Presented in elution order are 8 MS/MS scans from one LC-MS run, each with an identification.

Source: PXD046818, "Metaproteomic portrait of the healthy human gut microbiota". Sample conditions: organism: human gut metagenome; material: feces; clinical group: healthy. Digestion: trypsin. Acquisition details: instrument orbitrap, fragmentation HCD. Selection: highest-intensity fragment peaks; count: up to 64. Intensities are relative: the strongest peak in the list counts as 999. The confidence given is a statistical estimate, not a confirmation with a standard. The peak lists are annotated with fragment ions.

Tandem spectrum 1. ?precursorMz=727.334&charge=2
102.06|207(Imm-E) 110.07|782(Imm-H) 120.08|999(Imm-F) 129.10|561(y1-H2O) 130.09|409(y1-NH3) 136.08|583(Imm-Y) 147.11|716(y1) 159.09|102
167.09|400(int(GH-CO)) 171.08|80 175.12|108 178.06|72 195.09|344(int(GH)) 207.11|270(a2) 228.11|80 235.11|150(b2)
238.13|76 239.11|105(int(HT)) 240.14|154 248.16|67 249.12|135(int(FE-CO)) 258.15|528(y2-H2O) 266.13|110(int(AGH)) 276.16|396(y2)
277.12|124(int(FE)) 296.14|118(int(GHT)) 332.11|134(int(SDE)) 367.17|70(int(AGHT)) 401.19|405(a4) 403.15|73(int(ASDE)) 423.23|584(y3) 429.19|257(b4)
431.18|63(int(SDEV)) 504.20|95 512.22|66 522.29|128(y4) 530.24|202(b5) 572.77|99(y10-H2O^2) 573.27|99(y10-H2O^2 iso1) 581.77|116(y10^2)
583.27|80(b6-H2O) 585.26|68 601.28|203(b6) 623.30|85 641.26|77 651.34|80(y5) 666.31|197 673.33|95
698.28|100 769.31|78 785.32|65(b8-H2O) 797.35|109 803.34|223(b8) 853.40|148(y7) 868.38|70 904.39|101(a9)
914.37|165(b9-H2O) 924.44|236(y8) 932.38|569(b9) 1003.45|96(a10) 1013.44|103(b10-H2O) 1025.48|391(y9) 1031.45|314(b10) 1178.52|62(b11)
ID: YAGHTASDEVFEK
Reliability: 99%

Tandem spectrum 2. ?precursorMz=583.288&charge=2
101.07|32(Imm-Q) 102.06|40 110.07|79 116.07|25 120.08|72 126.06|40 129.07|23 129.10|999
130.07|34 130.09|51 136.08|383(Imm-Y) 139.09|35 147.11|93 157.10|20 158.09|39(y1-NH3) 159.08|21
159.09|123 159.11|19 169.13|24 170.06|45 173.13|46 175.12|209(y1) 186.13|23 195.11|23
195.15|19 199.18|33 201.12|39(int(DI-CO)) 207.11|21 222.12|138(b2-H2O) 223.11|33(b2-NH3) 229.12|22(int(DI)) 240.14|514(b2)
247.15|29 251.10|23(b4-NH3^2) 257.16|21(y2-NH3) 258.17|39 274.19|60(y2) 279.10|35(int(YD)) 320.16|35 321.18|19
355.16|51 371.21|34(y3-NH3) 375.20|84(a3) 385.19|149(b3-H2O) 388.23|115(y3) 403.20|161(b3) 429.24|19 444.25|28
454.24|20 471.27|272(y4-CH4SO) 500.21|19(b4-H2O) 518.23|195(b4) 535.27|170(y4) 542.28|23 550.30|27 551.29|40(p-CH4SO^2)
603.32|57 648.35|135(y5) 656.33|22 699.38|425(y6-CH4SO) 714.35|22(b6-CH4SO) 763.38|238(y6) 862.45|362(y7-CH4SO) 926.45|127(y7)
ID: [Gln->pyro-Glu]-QKYDIM[Oxidation]NVR
Reliability: 99%

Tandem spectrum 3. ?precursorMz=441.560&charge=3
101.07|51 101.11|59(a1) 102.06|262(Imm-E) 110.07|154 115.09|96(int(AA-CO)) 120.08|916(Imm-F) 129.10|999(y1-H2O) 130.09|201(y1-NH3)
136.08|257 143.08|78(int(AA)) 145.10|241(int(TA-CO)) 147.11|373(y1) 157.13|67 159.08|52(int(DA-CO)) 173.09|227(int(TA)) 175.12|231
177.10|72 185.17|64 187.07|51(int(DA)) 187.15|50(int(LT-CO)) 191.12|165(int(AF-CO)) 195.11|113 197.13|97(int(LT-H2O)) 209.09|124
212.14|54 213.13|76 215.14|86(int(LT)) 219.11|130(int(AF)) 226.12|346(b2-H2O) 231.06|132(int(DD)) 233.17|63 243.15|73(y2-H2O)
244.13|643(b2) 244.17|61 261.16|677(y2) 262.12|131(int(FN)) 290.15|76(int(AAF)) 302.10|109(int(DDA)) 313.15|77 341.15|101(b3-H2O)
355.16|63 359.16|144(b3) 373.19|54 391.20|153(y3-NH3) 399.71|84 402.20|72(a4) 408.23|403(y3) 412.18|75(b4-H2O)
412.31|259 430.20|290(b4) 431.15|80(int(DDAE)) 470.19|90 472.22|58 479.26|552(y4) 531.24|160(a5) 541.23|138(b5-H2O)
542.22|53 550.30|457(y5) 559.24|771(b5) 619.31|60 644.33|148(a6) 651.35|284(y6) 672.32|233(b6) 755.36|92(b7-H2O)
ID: KDDAELTAAFNK
Reliability: 99%

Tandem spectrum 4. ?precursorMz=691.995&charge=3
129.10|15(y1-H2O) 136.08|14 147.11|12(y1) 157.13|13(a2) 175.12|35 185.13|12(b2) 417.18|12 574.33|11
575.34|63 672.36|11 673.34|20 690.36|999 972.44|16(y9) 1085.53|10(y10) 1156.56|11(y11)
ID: LATEM[Oxidation]GADLAINSHTEDAAK
Reliability: 90%

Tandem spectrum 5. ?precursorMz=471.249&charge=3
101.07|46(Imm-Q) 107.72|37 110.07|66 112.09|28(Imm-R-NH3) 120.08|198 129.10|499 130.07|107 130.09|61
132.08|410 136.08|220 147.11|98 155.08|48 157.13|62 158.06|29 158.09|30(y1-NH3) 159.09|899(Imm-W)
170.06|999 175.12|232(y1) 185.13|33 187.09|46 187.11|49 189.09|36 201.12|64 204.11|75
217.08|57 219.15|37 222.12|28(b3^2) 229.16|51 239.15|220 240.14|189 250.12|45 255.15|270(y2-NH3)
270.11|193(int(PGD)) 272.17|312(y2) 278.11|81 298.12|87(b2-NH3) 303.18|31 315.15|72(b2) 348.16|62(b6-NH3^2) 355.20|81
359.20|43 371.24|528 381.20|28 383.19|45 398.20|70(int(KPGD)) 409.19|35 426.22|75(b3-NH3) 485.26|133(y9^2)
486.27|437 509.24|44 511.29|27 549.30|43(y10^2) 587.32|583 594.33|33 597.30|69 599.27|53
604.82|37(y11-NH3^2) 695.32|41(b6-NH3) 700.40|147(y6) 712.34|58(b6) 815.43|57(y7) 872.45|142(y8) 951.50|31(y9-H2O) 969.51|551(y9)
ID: WQKPGDVTDIPR
Reliability: 99%

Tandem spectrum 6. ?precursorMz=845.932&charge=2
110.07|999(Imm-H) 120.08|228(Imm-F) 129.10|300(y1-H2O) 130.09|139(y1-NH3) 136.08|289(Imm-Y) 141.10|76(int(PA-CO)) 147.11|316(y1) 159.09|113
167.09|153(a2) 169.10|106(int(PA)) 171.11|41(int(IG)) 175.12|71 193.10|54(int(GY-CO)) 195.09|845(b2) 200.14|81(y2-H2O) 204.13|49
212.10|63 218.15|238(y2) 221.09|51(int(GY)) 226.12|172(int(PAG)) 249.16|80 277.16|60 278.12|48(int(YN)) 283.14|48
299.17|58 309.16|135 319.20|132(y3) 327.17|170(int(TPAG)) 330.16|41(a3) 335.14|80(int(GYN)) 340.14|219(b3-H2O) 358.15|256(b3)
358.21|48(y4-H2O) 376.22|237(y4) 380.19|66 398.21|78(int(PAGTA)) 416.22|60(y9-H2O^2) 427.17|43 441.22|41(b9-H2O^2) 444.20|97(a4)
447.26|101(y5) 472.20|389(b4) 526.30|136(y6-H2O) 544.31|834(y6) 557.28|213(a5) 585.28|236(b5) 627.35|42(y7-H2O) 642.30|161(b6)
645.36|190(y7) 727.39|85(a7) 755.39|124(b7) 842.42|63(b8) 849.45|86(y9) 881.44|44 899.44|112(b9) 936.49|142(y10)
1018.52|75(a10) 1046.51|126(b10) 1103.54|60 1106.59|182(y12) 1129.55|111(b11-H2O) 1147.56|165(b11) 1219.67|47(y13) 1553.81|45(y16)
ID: HGYNIGLSGFTPAGTAK
Reliability: 99%

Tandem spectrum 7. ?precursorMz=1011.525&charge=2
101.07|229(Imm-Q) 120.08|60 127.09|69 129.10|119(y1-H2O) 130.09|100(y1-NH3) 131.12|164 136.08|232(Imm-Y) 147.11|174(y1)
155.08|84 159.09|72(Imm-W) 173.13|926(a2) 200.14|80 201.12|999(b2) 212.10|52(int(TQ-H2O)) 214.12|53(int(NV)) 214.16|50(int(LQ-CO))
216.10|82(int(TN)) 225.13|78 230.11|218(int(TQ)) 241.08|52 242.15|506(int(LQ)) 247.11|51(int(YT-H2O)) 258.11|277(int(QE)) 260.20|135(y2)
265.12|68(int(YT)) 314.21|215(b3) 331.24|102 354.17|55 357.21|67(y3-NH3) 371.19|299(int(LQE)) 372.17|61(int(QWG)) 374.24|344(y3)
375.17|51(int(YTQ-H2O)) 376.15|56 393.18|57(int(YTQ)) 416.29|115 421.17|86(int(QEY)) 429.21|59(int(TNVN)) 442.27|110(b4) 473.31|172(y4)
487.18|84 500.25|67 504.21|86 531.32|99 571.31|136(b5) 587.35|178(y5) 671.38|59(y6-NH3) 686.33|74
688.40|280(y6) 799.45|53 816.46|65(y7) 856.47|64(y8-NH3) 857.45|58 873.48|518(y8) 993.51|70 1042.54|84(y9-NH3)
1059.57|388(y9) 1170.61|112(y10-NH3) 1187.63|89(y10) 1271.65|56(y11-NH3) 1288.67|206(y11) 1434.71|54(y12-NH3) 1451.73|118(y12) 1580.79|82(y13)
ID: TVLQEYTQWGQTNVNLK
Reliability: 99%

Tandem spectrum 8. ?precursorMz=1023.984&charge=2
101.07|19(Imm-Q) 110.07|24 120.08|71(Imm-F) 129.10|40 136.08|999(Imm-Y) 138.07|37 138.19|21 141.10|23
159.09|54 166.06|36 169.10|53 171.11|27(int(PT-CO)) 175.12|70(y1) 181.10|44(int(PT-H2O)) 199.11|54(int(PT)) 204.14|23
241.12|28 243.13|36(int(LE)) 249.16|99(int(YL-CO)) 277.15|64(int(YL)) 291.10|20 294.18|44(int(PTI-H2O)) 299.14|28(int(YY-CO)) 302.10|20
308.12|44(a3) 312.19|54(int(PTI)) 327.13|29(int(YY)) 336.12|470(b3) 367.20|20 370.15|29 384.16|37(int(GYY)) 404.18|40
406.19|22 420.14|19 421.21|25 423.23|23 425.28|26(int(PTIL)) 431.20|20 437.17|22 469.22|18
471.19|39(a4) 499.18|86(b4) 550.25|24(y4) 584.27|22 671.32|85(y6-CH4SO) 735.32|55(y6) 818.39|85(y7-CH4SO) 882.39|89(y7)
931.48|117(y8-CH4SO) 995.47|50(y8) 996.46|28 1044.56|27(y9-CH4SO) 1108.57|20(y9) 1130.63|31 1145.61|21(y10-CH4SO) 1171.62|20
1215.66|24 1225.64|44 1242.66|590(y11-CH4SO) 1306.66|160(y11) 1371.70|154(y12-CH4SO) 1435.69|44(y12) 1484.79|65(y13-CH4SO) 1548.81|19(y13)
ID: DGYYLEPTILFGQNNM[Oxidation]R
Reliability: 99%